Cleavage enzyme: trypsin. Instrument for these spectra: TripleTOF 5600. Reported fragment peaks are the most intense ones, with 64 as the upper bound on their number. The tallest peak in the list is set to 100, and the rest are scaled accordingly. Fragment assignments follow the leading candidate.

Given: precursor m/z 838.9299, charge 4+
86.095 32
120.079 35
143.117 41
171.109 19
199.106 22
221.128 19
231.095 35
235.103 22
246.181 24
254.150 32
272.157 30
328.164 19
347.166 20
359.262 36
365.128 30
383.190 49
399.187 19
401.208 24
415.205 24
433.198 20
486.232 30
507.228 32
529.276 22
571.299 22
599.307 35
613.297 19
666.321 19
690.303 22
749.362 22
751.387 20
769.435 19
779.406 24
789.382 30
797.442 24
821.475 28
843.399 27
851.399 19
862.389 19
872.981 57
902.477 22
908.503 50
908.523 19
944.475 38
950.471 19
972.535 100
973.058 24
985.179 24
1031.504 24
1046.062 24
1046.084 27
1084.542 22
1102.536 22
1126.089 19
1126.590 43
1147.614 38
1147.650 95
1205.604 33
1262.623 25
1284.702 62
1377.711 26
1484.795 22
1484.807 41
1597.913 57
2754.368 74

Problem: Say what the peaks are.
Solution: [(246.181, "y2+"), (359.262, "y3+"), (821.475, "y7+"), (1147.650, "y10+"), (1284.702, "y11+"), (1484.807, "y13+"), (1597.913, "y14+"), (872.981, "y15++"), (908.503, "y16++"), (972.535, "y18++"), (1046.062, "y19++"), (1126.089, "y20++"), (2754.368, "y25+"), (1377.711, "y25++"), (272.157, "b3+"), (401.208, "b4+"), (599.307, "b6+"), (944.475, "b9+"), (1031.504, "b10+"), (1102.536, "b11+"), (254.150, "b3-H2O+"), (383.190, "b4-H2O+"), (779.406, "b8-H2O+"), (1084.542, "b11-H2O+"), (143.117, "a2+"), (199.106, "int PT"), (365.128, "int C[+57.0215]FG"), (86.095, "imm(L/I)"), (120.079, "imm(F)"), (1126.590, "y20++ iso1")]

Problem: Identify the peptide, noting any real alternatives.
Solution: GITEPTPTFSAC[+57.0215]FGAAFLSLHPTQYAEVLVK 99%

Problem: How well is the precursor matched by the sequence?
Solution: Calculation gives m/z 838.9285, hence an error of +1.7 ppm.